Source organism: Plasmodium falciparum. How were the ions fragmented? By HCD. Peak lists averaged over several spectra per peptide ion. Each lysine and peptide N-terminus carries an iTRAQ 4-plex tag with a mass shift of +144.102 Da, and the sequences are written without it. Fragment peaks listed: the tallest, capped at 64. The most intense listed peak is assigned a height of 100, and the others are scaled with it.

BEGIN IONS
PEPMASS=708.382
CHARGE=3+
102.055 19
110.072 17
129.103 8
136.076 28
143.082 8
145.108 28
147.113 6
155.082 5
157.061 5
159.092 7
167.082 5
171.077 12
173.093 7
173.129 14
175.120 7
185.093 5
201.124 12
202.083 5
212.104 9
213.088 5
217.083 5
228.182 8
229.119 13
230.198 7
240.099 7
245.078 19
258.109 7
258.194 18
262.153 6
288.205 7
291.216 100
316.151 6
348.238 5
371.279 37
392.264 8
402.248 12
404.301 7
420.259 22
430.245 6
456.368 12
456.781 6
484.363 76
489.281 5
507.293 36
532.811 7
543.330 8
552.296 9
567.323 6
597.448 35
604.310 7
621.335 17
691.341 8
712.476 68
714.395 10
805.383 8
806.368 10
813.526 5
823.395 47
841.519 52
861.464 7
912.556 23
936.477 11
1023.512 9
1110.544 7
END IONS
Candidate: ILLLDEATSSLDSNSEK
Match confidence: 99%
Elemental formula: C85[13C]6H155N21[15N]2O34
Calculated monoisotopic mass: 2122.1249 Da
Taxon: Plasmodium falciparum
Peak identities: 291.216 (y1), 484.363 (b3), 712.476 (b5), 841.519 (b6), 823.395 (y6), 371.279 (b2), 507.293 (y3), 597.448 (b4), 145.108 (cleaved tag), 912.556 (b7), 420.259 (y2), 102.055 (immonium E), 245.078 (int DE), 258.194 (b1), 621.335 (y4), 173.129 (int SL-CO), 229.119 (int LD), 456.368 (a3), 201.124 (int SL), 402.248 (y2-H2O), 936.477 (y7), 806.368 (y6-NH3), 1023.512 (y8), 691.341 (y5-NH3), 805.383 (y6-H2O), 230.198 (a1), 604.310 (y4-NH3), 173.093 (int AT), 1110.544 (y9), 316.151 (int SLD), 202.083 (int SN), 489.281 (y3-H2O), 155.082 (int AT-H2O), 813.526 (a6), 217.083 (int SE)